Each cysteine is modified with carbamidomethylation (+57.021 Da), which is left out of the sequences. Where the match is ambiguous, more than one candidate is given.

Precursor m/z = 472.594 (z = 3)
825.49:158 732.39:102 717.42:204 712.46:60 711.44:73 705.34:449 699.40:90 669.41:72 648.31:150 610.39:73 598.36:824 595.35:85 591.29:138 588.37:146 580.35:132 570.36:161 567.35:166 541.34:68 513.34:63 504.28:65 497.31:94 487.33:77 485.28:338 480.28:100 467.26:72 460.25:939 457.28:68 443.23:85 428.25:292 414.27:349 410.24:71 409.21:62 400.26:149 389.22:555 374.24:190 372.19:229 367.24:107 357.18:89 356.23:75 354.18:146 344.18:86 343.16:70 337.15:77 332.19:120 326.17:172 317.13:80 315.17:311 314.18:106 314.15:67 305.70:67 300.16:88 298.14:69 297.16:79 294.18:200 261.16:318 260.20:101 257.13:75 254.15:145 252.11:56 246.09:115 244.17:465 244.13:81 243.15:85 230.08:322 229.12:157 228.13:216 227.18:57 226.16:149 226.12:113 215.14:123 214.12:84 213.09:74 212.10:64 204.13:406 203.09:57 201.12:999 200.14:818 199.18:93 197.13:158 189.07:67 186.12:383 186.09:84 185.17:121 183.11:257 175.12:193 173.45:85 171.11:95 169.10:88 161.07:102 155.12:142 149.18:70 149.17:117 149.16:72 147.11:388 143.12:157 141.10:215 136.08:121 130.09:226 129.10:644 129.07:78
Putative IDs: {"KGEILGLGGMAGQGK": "firm"}
Calculated mass: 1414.7602 Da
Intensity explained: 45%
Bonds covered: 13 of 14
Organism: Fusobacterium nucleatum
Assignments:
y1-H2O	129.10
y1-NH3	130.09
y1	147.11
b2-NH3	169.10
b2	186.12
y2	204.13
int. GLG	228.13
int. GGM	246.09
int. AGQ	257.13
b3-H2O	297.16
b3-NH3	298.14
int. GEI	300.16
int. AGQG	314.15
y3-H2O	314.18
b3	315.17
int. GGMA	317.13
y3	332.19
b7++	356.23
y4-NH3	372.19
y4	389.22
a4	400.26
b4-H2O	410.24
b4	428.25
y5-NH3	443.23
y5	460.25
a5	513.34
b5	541.34
a6	570.36
b6-H2O	580.35
y6	591.29
b6	598.36
y7	648.31
y8	705.34
b7	711.44
b9	825.49

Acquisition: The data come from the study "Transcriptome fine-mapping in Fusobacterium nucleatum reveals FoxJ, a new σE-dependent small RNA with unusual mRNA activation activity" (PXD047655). Sample organism: Fusobacterium nucleatum subsp. nucleatum ATCC 23726. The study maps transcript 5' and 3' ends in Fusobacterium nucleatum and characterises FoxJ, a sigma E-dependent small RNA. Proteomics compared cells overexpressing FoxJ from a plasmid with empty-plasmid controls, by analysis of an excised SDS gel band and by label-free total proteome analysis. Conditions of this sample: strain: ATCC 23726; material: cells; genome: NZ_CP028109.1. Proteins were digested with trypsin. Fragmentation by HCD; spectra measured on Orbitrap Fusion.